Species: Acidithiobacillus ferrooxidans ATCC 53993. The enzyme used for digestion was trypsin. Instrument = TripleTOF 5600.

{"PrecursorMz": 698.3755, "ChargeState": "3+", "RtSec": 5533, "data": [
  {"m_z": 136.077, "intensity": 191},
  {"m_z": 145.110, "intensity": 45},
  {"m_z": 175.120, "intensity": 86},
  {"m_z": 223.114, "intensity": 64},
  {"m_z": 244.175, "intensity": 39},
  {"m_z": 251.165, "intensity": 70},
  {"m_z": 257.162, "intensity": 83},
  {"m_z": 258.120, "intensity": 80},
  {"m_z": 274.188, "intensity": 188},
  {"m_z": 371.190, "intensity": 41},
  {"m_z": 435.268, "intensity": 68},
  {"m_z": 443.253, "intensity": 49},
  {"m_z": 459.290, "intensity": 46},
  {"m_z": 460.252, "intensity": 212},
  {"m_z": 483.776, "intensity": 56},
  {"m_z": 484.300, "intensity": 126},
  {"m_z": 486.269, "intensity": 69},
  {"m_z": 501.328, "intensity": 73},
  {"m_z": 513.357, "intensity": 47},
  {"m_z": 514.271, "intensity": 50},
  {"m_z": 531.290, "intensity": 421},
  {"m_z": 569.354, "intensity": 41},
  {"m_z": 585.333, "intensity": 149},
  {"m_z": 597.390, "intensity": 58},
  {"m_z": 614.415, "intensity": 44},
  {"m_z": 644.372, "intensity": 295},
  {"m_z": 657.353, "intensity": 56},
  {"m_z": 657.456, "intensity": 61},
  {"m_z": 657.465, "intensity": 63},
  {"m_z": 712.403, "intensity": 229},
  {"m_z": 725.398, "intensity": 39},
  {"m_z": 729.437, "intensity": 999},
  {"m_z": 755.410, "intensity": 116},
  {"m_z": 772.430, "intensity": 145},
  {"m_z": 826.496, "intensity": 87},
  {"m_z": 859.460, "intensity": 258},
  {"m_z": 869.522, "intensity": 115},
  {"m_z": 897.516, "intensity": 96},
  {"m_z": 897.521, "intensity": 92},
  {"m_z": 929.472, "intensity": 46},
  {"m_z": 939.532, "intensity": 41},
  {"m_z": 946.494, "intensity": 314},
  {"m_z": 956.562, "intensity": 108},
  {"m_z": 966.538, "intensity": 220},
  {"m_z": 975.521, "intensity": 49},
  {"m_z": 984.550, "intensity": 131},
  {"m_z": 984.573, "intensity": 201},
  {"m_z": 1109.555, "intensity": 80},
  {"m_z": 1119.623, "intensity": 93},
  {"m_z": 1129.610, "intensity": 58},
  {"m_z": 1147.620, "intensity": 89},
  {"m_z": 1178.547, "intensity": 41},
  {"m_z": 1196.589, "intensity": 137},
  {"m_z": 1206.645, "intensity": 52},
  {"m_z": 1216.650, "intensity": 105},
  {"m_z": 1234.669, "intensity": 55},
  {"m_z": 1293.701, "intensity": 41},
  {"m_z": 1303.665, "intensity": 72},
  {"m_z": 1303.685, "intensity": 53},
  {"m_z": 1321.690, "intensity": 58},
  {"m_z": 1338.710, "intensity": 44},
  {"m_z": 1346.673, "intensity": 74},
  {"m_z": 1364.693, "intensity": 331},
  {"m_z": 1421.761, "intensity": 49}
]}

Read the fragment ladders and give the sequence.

With a charge of 3+, the precursor at m/z 698.3755 amounts to 2092.105 Da as a neutral molecule.

y series, reading in from the C-terminus, initial value water plus a proton (19.018):
y1 175.120: +156.102 = R
y2 274.188: +99.068 = V
y? 460.252: +186.064 = a gap (could be W, or A + D, or E + G, in either order)
y? 531.290: +71.038 = A
y? 644.372: +113.082 = L/I
y? 772.430: +128.058 = Q
y? 859.460: +87.030 = S
y? 946.494: +87.034 = S
y? 1109.555: +163.061 = Y
y? 1196.589: +87.034 = S
y? 1364.693: +168.104 = a gap (could be A + P, in either order)
What remains between the final y ion and the whole peptide (MH+)? 728.42 = an unresolved gap

b ions: N-terminus first, starting mass one proton (1.007):
b1 244.175: +243.168 = V with the terminal +144.10
b3 501.328: +257.153 = a gap (could be R + T, in either order)
b4 614.415: +113.087 = L/I
b5 729.437: +115.022 = D
b6 826.496: +97.059 = P
b7 897.521: +71.025 = A
b8 984.550: +87.029 = S
b9 1147.620: +163.070 = Y
b10 1234.669: +87.049 = S
b11 1321.690: +87.021 = S

Partial sequence: [+144.1021]-V[257.153]LDPASYSSQLA[186.064]VR. Mass does not tell L from I, so L stands for either.

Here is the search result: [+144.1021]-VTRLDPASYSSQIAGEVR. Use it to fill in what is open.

TR accounts for the 257.153 gap (calc. 257.149).
GE accounts for the 186.064 gap (calc. 186.064).
The peptide's calculated mass is 2092.103 Da.

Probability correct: 99%
Fragment annotation: 136.077 -> Y immonium; 145.110 -> intact tag; 175.120 -> y1; 244.175 -> b1; 251.165 -> b3++; 257.162 -> y2-NH3; 274.188 -> y2; 371.190 -> int(IAGE); 460.252 -> y4; 483.776 -> b8-H2O++; 484.300 -> b3-NH3; 486.269 -> int(TRLD); 501.328 -> b3; 514.271 -> y5-NH3; 531.290 -> y5; 597.390 -> b4-NH3; 614.415 -> b4; 644.372 -> y6; 712.403 -> b5-NH3; 729.437 -> b5; 755.410 -> y7-NH3; 772.430 -> y7; 826.496 -> b6; 859.460 -> y8; 897.521 -> b7; 929.472 -> y9-NH3; 946.494 -> y9; 956.562 -> a8; 966.538 -> b8-H2O; 984.550 -> b8; 1109.555 -> y10; 1119.623 -> a9; 1129.610 -> b9-H2O; 1147.620 -> b9; 1196.589 -> y11; 1216.650 -> b10-H2O; 1234.669 -> b10; 1303.685 -> b11-H2O; 1321.690 -> b11; 1346.673 -> y13-H2O; 1364.693 -> y13